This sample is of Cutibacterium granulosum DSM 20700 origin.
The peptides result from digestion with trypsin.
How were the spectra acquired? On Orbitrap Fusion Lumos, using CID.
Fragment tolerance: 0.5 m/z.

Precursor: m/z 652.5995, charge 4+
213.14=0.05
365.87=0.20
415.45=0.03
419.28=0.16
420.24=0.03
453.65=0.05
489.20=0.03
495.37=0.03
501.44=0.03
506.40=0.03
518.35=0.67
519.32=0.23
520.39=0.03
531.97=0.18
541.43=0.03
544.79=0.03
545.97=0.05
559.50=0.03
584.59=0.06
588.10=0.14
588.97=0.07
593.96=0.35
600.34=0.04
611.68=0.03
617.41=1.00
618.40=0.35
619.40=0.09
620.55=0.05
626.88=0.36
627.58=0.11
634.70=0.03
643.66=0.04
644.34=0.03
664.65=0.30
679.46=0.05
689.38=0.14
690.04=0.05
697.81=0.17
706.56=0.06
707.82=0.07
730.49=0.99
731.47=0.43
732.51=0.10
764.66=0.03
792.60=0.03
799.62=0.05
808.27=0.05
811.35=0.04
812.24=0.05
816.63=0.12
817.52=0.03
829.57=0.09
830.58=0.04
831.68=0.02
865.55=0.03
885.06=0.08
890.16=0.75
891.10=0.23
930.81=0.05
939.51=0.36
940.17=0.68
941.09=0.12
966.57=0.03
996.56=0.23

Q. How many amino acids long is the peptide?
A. Residues: 24.

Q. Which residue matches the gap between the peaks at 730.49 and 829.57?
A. The step is 99.08; valine (V) has residue mass 99.07 and matches it.

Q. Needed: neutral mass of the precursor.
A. (m/z − 1.00728) × 4 = 2606.369 Da.

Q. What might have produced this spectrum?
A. GKHKPQYAPHVDTGDFVIVVNASK (0.99)

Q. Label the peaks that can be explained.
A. y7 2+ (365.87), y4 (419.28), y5 (518.35), y5 M+1 (519.32), b16 3+ (593.96), y6-NH3 (600.34), y6 (617.41), y6 M+1 (618.40), b17 3+ (626.88), b18 3+ (664.65), y7 (730.49), y7 M+1 (731.47), b15 2+ (816.63), y8 (829.57), y8 M+1 (830.58), y17 2+ (885.06), b16 2+ (890.16), b17 2+ (939.51), y18 2+ (966.57)